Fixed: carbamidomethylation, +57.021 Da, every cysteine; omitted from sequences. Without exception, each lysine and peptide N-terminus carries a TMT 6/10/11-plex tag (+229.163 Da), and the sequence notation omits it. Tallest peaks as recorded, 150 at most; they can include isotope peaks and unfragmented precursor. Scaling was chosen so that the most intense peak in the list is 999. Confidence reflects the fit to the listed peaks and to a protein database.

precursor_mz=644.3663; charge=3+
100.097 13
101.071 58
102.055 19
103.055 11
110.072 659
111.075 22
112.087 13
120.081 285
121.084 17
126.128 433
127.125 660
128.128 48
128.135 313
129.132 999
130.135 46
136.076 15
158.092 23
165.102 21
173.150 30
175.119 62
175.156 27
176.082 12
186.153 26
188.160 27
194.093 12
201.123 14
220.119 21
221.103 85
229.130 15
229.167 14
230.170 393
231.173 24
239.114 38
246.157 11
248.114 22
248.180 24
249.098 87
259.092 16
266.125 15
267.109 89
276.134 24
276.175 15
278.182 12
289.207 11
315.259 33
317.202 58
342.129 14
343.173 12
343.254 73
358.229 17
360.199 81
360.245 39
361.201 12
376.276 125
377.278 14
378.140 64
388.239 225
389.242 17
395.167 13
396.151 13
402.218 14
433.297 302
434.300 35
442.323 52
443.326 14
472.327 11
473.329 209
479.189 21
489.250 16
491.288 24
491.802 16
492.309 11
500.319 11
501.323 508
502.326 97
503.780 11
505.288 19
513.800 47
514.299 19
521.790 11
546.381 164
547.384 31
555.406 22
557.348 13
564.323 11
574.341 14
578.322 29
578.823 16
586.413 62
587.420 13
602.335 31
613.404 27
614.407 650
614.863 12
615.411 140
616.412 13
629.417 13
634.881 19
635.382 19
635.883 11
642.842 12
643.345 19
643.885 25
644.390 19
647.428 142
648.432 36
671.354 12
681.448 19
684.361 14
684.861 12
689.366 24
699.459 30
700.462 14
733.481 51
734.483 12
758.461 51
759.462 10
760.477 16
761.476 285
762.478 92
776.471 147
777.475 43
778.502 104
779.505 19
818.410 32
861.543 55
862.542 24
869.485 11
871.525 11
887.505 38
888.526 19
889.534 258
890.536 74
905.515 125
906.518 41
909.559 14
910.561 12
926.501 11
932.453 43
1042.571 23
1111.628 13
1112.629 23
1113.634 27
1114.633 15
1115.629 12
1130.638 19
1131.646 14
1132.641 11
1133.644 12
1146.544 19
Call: SALLFQHEETLGK (99%)
Chemical formula: C82[13C]8H145N19[15N]2O25; Precursor mass error: -8.2 ppm; Backbone bonds with an ion: 12 of 12; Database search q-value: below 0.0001; Source protein: Piwi-like protein 1 (piwil1, Q8UVX0); Species: Danio rerio; Observed mass: 1930.077 Da
Ion assignments:
129.132  tag reporter
127.125  tag reporter
110.072  imm(H)
614.407  b4
501.323  b3
126.128  tag reporter
230.170  intact tag
128.135  tag reporter
433.297  y2
761.476  b5
120.081  imm(F)
889.534  b6
388.239  b2
473.329  a3
546.381  y3
776.471  y5
647.428  y4
615.411  b4 13C
376.276  y1
905.515  y6
502.326  b3 13C
762.478  b5 13C
267.109  HE internal
249.098  HE-H2O internal
890.536  b6 13C
378.140  HEE-H2O internal
586.413  a4
101.071  imm(Q)
317.202  b1
861.543  a6
733.481  a5
758.461  y5-H2O
128.128  tag reporter
513.800  b7++
130.135  tag reporter
777.475  y5 13C
906.518  y6 13C
360.245  a2
887.505  y6-H2O
239.114  HE-CO internal
648.432  y4 13C
434.300  y2 13C
547.384  y3 13C
578.322  b8++
231.173  intact tag 13C
862.542  a6 13C
276.134  FQ internal
1042.571  y7
111.075  imm(H) 13C
505.288  b7-NH3++
514.299  b7++ 13C
102.055  imm(E)
121.084  imm(F) 13C
389.242  b2 13C
578.823  b8++ 13C
259.092  EE internal
266.125  QH internal
684.361  b10-H2O++
377.278  y1 13C
616.412  b4 13C2
629.417  y4-H2O
395.167  QHE internal
587.420  a4 13C
396.151  HEE internal
734.483  a5 13C
684.861  b10-H2O++ 13C
871.525  b6-H2O
289.207  a1
521.790  y7++
759.462  y5-H2O 13C

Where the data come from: Organism(s): Danio rerio. Sample details: material: testis; time: 21 days exposure. The peptides come from proteins digested with trypsin. Data acquired on Q Exactive.